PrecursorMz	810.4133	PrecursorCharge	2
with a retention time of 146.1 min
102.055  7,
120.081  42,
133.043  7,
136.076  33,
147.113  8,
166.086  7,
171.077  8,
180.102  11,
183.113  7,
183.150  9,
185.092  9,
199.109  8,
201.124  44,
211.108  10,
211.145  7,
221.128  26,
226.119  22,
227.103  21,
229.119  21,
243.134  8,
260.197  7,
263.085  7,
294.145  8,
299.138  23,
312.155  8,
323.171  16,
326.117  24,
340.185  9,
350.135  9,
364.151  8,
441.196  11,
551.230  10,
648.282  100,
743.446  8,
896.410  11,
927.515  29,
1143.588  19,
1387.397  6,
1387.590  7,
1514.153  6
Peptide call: EVTFDTPDLDINLK, 85%
Modified residues: none
Chemical formula: C72H114N16O26
Precursor error: +1.9 ppm
Explained intensity: 33%
Protein's organism: Homo sapiens
Neutral mass: 1618.812 Da
Ion assignments:
y1 147.113
y2 260.197
y8 927.515
y10 1143.588
b2 229.119
b2-H2O 211.108
b3-H2O 312.155
a1 102.055
a2 201.124
internal TFD 364.151
internal PDLD 441.196
immonium F 120.081

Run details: The origin of the sample is Homo sapiens. Cleavage enzyme: trypsin. Which instrument and fragmentation? Q Exactive HF and HCD.